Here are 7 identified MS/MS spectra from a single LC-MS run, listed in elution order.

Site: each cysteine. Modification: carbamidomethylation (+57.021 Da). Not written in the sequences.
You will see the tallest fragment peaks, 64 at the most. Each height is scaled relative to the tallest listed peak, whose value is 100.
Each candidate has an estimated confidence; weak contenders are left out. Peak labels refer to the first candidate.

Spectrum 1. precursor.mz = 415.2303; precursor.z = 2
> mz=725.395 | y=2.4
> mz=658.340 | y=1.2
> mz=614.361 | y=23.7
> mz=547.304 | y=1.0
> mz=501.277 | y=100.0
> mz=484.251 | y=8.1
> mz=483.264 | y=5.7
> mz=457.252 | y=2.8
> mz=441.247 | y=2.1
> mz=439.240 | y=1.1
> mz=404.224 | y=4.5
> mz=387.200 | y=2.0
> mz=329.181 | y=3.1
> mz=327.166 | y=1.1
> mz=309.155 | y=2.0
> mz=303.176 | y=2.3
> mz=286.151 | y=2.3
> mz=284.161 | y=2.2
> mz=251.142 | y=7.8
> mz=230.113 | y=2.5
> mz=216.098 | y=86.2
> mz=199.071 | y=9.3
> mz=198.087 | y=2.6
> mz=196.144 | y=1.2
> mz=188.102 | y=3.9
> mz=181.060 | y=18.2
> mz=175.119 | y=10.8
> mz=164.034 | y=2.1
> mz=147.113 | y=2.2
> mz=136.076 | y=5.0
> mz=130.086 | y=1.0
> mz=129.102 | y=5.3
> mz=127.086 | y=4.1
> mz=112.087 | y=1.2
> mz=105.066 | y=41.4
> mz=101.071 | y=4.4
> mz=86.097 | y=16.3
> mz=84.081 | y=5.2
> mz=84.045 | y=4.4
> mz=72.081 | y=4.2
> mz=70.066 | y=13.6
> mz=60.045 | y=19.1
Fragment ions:
175.12: y1
303.18: y2
404.22: y3
501.28: y4
251.14: y4++
614.36: y5
216.10: b2
329.18: b3
286.15: y2-NH3
387.20: y3-NH3
483.26: y4-H2O
484.25: y4-NH3
725.40: y6-NH3
198.09: b2-H2O
199.07: b2-NH3
60.05: a1
188.10: a2
230.11: internal-TQ
309.16: internal-PTQ-H2O
327.17: internal-PTQ
70.07: imm(P)
84.05: imm(Q-NH3)
86.10: imm(L/I)
101.07: imm(Q)
112.09: imm(R-NH3)
Putative peptide: SQIPTQR
Confidence in the match: confident, 99%
Also possible: n/a
Mods: none; Theoretical neutral mass: 828.4454 Da; Error: +0.8 ppm; Bond coverage: 5 of 6

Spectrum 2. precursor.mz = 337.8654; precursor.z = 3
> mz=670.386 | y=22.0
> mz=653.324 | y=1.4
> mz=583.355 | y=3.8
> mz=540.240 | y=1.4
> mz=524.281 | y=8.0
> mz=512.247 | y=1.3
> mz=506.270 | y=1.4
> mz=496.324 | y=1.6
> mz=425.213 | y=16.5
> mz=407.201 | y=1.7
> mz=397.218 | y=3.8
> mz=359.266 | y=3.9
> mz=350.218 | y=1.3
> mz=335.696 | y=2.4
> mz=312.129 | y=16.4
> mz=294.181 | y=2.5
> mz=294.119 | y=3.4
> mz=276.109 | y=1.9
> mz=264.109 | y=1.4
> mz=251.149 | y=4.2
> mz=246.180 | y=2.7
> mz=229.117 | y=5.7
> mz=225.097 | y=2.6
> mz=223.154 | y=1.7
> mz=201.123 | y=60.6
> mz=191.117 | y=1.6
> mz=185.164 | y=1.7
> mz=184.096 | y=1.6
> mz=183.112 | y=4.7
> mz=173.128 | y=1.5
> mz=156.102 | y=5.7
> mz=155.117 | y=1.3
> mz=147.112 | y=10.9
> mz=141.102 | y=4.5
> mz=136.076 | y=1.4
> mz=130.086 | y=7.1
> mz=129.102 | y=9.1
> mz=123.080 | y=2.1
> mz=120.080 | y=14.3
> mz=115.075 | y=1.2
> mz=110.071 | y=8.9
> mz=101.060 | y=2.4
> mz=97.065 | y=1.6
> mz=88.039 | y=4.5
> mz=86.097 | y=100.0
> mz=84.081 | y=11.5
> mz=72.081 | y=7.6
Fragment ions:
147.11: y1
246.18: y2
359.27: y3
496.32: y4
583.36: y5
670.39: y6
335.70: y6++
229.12: b2
653.32: b6
129.10: y1-H2O
130.09: y1-NH3
201.12: a2
223.15: internal-HL-CO
225.10: internal-SH
251.15: internal-HL
294.12: internal-SSH-H2O
312.13: internal-SSH
350.22: internal-HLV
425.21: internal-ISSH
72.08: imm(V)
84.08: imm(K-NH3)
86.10: imm(L/I)
88.04: imm(D)
110.07: imm(H)
Putative peptide: IDISSHLVK
Confidence in the match: confident, 99%
Also possible: n/a
Mods: none; Theoretical neutral mass: 1010.5760 Da; Error: -1.7 ppm; Bond coverage: 7 of 8; Protein: Dolichyl-diphosphooligosaccharide--protein glycosyltransferase subunit 1 (MEDL_18296, A0A8S3R481)

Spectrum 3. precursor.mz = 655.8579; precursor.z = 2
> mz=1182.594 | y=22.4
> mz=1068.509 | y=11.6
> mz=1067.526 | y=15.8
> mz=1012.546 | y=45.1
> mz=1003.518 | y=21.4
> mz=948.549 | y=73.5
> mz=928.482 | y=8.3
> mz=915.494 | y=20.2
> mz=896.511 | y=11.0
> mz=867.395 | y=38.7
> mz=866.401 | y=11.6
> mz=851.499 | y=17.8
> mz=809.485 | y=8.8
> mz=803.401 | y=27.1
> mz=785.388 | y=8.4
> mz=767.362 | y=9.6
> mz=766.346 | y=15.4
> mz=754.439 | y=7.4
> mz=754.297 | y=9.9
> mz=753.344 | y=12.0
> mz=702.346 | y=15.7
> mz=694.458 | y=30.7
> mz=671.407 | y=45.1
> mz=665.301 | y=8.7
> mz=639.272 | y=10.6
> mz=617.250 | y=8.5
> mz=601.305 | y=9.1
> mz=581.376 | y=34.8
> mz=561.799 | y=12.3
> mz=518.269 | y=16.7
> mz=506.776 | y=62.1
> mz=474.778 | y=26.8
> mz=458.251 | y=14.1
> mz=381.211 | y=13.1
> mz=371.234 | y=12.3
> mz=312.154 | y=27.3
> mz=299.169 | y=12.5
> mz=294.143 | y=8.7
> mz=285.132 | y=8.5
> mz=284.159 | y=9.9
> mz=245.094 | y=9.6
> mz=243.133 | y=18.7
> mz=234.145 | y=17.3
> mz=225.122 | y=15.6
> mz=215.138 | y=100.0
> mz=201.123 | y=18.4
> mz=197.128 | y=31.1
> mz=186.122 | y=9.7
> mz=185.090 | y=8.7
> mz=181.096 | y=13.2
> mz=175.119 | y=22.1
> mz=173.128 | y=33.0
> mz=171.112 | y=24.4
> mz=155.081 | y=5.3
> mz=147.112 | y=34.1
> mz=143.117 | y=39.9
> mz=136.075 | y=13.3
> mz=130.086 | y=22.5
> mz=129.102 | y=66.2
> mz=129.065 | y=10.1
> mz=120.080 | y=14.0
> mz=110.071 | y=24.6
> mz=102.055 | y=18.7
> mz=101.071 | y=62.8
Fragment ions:
175.12: y1
371.23: y3
581.38: y5
694.46: y6
809.49: y7
896.51: y8
1182.59: y11
186.12: b2
617.25: b6
Putative peptide: KGDNSDIPLPVR
Confidence in the match: fairly confident, 90%
Also possible: n/a
Mods: none; Theoretical neutral mass: 1309.6990 Da; Error: +1.7 ppm; Bond coverage: 8 of 11; Protein: E3 ubiquitin-protein ligase CBL (MEDL_9530, A0A8S3QJ78)
Likely interfering peptide: ELSLTTM[+15.9949]HFSK (2+, m/z 655.33): y1 147.11, y2 234.15, b2 243.13, y3 381.21, y4 518.27, y5 665.30, y7 867.40

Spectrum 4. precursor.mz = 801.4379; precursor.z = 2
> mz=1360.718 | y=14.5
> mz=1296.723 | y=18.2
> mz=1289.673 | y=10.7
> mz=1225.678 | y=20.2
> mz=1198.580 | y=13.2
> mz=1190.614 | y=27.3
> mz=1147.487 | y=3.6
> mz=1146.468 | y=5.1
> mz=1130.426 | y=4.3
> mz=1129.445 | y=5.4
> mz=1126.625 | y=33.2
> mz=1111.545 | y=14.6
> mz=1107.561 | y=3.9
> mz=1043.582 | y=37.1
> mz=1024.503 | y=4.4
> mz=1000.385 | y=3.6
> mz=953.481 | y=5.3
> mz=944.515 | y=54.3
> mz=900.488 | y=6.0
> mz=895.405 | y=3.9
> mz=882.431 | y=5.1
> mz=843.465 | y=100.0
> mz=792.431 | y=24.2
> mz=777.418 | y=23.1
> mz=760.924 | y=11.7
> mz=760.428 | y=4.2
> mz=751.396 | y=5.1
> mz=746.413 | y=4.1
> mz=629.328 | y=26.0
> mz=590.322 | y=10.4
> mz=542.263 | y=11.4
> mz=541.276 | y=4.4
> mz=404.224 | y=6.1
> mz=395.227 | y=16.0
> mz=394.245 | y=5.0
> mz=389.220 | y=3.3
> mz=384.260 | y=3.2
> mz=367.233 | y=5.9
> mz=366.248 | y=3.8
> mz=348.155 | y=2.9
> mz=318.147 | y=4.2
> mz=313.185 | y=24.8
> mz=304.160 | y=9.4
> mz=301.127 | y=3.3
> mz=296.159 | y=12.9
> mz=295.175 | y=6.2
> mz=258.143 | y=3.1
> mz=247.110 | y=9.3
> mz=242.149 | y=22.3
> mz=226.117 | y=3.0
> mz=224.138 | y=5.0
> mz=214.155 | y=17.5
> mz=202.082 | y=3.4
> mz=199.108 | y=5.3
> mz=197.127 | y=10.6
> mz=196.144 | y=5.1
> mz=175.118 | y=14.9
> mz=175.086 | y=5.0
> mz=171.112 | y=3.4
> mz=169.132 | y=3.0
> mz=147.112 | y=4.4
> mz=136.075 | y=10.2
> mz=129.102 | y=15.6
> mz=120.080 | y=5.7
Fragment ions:
175.12: y1
590.32: y5
746.41: y7
843.47: y8
944.52: y9
1043.58: y10
1190.61: y11
1289.67: y12
1360.72: y13
242.15: b2
313.19: b3
1126.63: y11-CH4SO
1225.68: y12-CH4SO
1296.72: y13-CH4SO
224.14: b2-H2O
295.18: b3-H2O
296.16: b3-NH3
394.25: b4-H2O
395.23: b4-NH3
541.28: b5-H2O
542.26: b5-NH3
214.16: a2
792.43: precursor-H2O++
171.11: internal-AV
199.11: internal-TP
247.11: internal-VM[+15.9949]
318.15: internal-AVM[+15.9949]
348.16: internal-M[+15.9949]VT
Putative peptide: QLAVM[+15.9949]VTPGVSQSLR
Confidence in the match: confident, 99%
Also possible: n/a
Mods: oxidation on M5; Theoretical neutral mass: 1600.8607 Da; Error: +0.4 ppm; Bond coverage: 9 of 14; Protein: glycogenin glucosyltransferase (MEDL_15825, A0A8S3R298)

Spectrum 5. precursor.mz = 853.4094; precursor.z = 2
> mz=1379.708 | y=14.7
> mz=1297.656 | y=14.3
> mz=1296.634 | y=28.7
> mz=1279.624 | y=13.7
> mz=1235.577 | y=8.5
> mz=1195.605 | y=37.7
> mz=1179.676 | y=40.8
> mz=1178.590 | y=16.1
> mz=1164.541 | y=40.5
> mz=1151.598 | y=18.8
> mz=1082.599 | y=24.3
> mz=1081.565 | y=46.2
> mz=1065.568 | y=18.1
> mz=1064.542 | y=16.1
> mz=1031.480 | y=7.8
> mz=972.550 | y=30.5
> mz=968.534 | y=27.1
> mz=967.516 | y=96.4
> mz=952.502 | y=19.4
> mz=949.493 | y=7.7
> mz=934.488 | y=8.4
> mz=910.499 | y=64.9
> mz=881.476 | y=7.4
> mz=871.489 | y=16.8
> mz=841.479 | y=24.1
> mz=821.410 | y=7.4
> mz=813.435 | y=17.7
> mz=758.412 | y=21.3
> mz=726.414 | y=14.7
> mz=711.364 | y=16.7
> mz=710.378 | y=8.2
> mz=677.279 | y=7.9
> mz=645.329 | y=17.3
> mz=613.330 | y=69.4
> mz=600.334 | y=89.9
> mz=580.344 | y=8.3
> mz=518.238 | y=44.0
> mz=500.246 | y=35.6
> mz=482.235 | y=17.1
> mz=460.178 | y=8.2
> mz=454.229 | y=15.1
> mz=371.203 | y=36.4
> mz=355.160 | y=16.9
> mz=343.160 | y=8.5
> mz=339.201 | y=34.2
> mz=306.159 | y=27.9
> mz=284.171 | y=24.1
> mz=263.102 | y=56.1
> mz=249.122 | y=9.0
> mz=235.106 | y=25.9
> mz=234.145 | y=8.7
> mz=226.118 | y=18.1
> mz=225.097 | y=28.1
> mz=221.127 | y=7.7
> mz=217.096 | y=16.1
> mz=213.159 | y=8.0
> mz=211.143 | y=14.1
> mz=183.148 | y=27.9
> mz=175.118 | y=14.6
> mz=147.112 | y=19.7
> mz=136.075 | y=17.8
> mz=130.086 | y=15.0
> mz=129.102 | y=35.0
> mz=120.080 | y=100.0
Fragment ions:
147.11: y1
284.17: y2
371.20: y3
500.25: y4
613.33: y5
726.41: y6
813.44: y7
910.50: y8
967.52: y9
1081.57: y10
1195.61: y11
263.10: b2
129.10: y1-H2O
130.09: y1-NH3
482.24: y4-H2O
1064.54: y10-NH3
1178.59: y11-NH3
1279.62: y12-NH3
235.11: a2
221.13: internal-FT-CO
225.10: internal-SH
249.12: internal-FT
120.08: imm(F)
Putative peptide: FDFTNNGPSILESHK
Confidence in the match: confident, 99%
Also possible: n/a
Mods: none; Theoretical neutral mass: 1704.8107 Da; Error: -3.8 ppm; Bond coverage: 12 of 14; Protein: Uncharacterized protein (MEDL_39, A0A8S3PP26)

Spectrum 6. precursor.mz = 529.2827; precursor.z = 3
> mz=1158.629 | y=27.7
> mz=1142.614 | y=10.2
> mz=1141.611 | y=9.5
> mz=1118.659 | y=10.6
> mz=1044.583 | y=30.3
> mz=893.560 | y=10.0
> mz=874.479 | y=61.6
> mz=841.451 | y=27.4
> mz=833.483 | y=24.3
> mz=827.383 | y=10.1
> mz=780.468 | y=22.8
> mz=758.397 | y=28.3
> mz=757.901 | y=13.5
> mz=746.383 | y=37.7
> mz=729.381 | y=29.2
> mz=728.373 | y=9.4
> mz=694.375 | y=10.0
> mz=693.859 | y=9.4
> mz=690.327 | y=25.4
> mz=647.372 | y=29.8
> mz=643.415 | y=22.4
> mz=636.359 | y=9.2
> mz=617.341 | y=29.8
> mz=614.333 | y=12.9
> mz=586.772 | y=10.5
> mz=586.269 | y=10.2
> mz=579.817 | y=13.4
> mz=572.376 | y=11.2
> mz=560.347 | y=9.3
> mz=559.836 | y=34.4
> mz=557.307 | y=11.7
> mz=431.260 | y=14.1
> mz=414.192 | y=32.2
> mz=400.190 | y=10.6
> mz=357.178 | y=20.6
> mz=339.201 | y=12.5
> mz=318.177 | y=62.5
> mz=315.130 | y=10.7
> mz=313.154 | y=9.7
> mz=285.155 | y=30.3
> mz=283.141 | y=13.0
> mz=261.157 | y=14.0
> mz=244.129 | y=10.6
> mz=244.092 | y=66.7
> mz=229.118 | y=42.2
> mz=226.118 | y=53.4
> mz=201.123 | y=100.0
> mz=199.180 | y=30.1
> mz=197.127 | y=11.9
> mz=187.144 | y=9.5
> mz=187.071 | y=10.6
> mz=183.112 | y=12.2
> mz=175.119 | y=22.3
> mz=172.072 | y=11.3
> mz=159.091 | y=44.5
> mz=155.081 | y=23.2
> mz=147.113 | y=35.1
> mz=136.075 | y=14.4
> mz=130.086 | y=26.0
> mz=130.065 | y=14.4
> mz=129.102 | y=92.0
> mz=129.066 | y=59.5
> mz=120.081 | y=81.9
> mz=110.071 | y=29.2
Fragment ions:
147.11: y1
261.16: y2
318.18: y3
431.26: y4
617.34: y5
746.38: y6
874.48: y7
1044.58: y9
1158.63: y10
579.82: y10++
636.36: y11++
757.90: y14++
129.07: b2
315.13: b4
129.10: y1-H2O
130.09: y1-NH3
244.13: y2-NH3
728.37: y6-H2O
244.09: internal-GAD
285.16: internal-ING
357.18: internal-GADI
557.31: internal-IKEW
159.09: imm(W)
Putative peptide: AGADINGIKEWLGNK
Confidence in the match: confident, 99%
Also possible: n/a
Mods: none; Theoretical neutral mass: 1584.8260 Da; Error: +0.2 ppm; Bond coverage: 12 of 14; Protein: ACLY (MEDL_58191, A0A8S3UVI8)

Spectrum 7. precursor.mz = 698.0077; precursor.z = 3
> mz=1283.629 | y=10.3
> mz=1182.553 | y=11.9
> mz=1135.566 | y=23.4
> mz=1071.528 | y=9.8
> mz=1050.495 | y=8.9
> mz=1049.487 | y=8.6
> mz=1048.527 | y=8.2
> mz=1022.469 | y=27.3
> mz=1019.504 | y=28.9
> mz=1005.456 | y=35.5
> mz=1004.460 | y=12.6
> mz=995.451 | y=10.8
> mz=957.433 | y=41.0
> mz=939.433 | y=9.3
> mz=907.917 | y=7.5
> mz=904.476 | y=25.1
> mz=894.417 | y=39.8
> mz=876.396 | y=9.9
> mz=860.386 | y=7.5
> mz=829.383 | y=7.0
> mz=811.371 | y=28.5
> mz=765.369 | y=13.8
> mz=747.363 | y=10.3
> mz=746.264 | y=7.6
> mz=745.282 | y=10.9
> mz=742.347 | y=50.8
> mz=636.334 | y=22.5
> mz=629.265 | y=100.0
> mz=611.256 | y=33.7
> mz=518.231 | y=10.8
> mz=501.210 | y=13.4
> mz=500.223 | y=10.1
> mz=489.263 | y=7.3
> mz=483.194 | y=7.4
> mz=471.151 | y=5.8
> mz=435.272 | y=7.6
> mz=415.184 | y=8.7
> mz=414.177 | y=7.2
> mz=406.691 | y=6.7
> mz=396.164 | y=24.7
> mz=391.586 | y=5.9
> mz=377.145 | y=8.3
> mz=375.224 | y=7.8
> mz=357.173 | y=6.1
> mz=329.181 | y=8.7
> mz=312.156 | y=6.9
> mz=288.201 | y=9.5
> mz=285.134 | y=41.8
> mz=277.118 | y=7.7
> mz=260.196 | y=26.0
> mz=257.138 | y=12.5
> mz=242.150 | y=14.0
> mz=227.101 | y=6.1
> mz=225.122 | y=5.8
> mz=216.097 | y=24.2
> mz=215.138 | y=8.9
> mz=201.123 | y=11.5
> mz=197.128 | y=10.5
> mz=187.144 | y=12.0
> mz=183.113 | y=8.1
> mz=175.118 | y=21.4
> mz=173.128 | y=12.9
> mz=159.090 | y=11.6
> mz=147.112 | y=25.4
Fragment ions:
147.11: y1
260.20: y2
375.22: y3
489.26: y4
636.33: y5
765.37: y6
894.42: y7
1022.47: y8
1135.57: y9
285.13: b2
414.18: b3
501.21: b4
629.27: b5
742.35: b6
829.38: b7
957.43: b8
747.36: y6-H2O
876.40: y7-H2O
1004.46: y8-H2O
1005.46: y8-NH3
396.16: b3-H2O
483.19: b4-H2O
611.26: b5-H2O
811.37: b7-H2O
939.43: b8-H2O
907.92: b15-H2O++
257.14: a2
173.13: internal-IS-CO
183.11: internal-IS-H2O
201.12: internal-IS
216.10: internal-SQ
242.15: internal-QI
277.12: internal-FE
329.18: internal-SQI
377.15: internal-FND
Putative peptide: HFESQISQIQEEFNDIK
Confidence in the match: confident, 99%
Also possible: n/a
Mods: none; Theoretical neutral mass: 2090.9909 Da; Error: +5.0 ppm; Bond coverage: 15 of 16; Protein: peptidylprolyl isomerase (MEDL_49013, A0A8S3TYQ9)

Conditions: Source organism: Mytilus edulis. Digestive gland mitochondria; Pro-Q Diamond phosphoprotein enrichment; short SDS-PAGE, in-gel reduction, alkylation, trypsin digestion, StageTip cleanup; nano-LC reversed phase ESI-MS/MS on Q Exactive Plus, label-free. Sample conditions: material: digestive gland mitochondria; extract: phosphoprotein enrichment; treatment: normoxic control. The peptides come from proteins digested with trypsin.